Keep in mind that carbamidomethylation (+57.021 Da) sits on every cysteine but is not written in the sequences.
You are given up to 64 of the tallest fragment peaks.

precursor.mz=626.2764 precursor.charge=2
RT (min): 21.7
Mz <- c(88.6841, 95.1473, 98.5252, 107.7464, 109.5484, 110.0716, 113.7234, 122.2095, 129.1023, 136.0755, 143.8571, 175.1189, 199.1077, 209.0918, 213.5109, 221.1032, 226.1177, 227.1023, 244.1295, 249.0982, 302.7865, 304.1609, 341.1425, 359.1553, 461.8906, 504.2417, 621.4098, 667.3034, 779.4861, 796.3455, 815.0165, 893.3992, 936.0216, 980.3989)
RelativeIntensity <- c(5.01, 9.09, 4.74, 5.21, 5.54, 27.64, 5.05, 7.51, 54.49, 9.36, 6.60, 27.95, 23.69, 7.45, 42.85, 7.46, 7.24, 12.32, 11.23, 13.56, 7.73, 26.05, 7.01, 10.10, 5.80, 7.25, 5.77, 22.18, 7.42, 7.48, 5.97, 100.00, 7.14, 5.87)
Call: KDDPEYAEER
Confidence: 99%
Modifications: none
Theoretical neutral mass: 1250.5415 Da
Explained intensity: 48%
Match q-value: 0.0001
Source protein: Transcription initiation factor IIF subunit alpha (TFG1, P41895)
Organism: Saccharomyces cerevisiae
Order not fixed by the main ion series: K1-D2, A7-E8
Interpreted peaks:
y1 +R: 175.1189
y2 +E: 304.1609
y4 +AE: 504.2417
y5 +Y: 667.3034
y6 +E: 796.3455
y7 +P: 893.3992
b2 +KD: 244.1295
b3 +D: 359.1553
b2-H2O: 226.1177
b2-NH3: 227.1023
b3-H2O: 341.1425
imm. Y: 136.0755

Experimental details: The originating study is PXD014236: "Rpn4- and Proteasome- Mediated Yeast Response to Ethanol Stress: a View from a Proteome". Species sampled: Saccharomyces cerevisiae. Baker's yeast strains (wild type, RPN4 deletion, and reduced-proteasome PRE1 promoter mutant) were exposed briefly to ethanol. The proteomes were compared to see how the ubiquitin-proteasome system and Rpn4 shape the ethanol stress response. The proteins had been digested by trypsin. The peptides were measured on Q Exactive HF.